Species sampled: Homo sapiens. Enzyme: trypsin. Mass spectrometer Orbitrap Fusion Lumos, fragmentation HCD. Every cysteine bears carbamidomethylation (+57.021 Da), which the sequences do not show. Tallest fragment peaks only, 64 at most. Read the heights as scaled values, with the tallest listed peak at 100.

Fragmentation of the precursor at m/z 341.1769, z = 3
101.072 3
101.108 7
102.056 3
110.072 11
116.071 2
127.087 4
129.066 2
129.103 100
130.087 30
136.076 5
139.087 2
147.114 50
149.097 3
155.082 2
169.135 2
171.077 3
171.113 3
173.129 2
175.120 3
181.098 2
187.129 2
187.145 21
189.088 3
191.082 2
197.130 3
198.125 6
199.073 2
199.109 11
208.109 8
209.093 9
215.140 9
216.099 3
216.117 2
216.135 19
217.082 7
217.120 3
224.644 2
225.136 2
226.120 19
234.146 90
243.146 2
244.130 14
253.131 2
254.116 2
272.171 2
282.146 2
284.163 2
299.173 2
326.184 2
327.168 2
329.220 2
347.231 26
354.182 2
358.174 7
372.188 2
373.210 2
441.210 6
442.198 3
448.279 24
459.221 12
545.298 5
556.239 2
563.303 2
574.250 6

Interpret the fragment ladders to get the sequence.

The precursor, m/z 341.1769 with charge state 3+, has neutral mass 1020.509 Da.

y ladder from the C-terminus, baseline water + proton = 19.018:
y1 147.114: +128.096 = K
y2 234.146: +87.032 = S
y3 347.231: +113.085 = L/I
y4 448.279: +101.048 = T
y5 563.303: +115.024 = D
Subtracting the last y ion from MH+: 458.21 = a gap that this step does not resolve

The b series goes from the N-terminus, and its starting value is a proton (1.007):
b2 244.130: +243.123 = a mass that would fit D + K, or R + S
b3 358.174: +114.044 = N
b4 459.221: +101.047 = T
b5 574.250: +115.029 = D

Sequence with mass gaps: <243.123>NTDTLSK. Mass does not tell L from I, so L stands for either.

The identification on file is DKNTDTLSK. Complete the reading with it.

243.123 = DK (calculated 243.122)
Total: 1020.509 Da calculated, 1020.509 Da from the precursor.

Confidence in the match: 0.99
Annotation: [(147.114, "y1"), (234.146, "y2"), (347.231, "y3"), (448.279, "y4"), (224.644, "y4(2+)"), (563.303, "y5"), (244.130, "b2"), (358.174, "b3"), (459.221, "b4"), (574.250, "b5"), (129.103, "y1-18"), (130.087, "y1-17"), (217.120, "y2-17"), (329.220, "y3-18"), (545.298, "y5-18"), (226.120, "b2-18"), (171.077, "b3-17(2+)"), (441.210, "b4-18"), (442.198, "b4-17"), (556.239, "b5-18"), (216.135, "a2"), (187.145, "internal TL-28"), (189.088, "internal TD-28"), (197.130, "internal TL-18"), (199.073, "internal TD-18"), (215.140, "internal TL"), (216.099, "internal NT"), (217.082, "internal TD"), (243.146, "internal KN"), (101.108, "imm(K)")]